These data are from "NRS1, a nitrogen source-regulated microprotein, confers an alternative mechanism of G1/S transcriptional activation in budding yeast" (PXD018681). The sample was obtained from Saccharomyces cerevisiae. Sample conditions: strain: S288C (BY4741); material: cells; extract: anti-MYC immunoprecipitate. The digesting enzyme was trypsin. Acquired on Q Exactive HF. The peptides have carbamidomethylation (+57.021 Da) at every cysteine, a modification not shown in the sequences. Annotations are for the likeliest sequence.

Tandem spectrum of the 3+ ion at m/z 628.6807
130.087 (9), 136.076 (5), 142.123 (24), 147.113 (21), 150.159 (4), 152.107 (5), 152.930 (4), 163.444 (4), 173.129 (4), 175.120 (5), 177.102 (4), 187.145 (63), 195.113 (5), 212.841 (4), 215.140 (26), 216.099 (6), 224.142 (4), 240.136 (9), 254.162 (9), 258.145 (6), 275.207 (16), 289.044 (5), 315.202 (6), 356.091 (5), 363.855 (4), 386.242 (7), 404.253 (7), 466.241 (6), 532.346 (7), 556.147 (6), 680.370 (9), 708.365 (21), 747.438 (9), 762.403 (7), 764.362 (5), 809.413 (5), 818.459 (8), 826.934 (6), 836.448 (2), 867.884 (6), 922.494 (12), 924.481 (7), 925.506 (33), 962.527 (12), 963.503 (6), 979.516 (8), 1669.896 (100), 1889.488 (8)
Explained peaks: 1669.896 (y15), 187.145 (a2), 215.140 (b2), 708.365 (internal PRPDLE), 147.113 (y1), 275.207 (y2), 922.494 (b8), 962.527 (y9), 747.438 (y6), 680.370 (b6), 130.087 (y1-NH3), 240.136 (internal KE-H2O), 254.162 (internal PR), 818.459 (y7), 979.516 (b9), 386.242 (y3-H2O), 532.346 (y4), 404.253 (y3), 216.099 (internal SQ), 826.934 (y15-NH3^2), 466.241 (internal PRPD), 258.145 (internal KE)
Putative peptide: ITPRPDLEGSASQKEKK (0.98)
Molecular formula: C80H138N24O28; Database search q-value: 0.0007; From protein: F-actin capping regulator BSP1 (BSP1, Q06604); Residues: 95-111